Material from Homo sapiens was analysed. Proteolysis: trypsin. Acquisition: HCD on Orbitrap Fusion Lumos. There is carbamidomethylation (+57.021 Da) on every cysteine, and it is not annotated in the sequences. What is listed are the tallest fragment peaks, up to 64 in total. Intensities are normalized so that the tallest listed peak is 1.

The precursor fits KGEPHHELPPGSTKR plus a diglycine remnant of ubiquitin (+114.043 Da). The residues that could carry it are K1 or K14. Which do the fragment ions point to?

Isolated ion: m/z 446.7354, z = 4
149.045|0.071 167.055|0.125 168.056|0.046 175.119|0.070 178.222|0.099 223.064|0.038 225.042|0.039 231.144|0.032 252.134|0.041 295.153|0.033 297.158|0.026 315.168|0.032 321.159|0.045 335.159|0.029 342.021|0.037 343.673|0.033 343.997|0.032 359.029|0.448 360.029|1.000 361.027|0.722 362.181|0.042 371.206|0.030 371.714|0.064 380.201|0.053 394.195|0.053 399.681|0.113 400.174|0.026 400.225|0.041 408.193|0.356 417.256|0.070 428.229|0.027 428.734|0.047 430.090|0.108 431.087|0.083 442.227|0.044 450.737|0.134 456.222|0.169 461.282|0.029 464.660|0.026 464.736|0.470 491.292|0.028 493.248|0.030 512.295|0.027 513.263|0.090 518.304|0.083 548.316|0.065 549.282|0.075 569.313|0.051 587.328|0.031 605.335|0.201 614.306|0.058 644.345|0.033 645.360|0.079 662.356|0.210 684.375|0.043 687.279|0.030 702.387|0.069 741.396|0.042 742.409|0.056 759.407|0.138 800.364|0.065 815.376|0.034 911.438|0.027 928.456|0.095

The site of modification is K14; the peptide is KGEPHHELPPGSTK[GG]R. The assignment to K14 agrees with b7++ at 408.193, b8++ at 464.736 and y5+ at 662.356, while the assignment to K1 does not.

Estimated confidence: 0.99
Fragment assignments: y1+ 175.119 | int(PPG) 252.134 | b3-H2O+ 297.158 | b3+ 315.168 | b6-NH3++ 335.159 | b6++ 343.673 | y6-H2O++ 371.206 | b7-NH3++ 399.681 | y2-NH3+ 400.225 | b7++ 408.193 | y2+ 417.256 | y7++ 428.734 | precursor-H2O++++ 442.227 | b8-NH3++ 456.222 | b8++ 464.736 | b9++ 513.263 | y3+ 518.304 | b5+ 549.282 | y4-H2O+ 587.328 | y4+ 605.335 | int(PHHEL) 614.306 | y5-H2O+ 644.345 | y5+ 662.356 | y6-H2O+ 741.396 | y6+ 759.407 | b7+ 815.376 | b8-NH3+ 911.438 | b8+ 928.456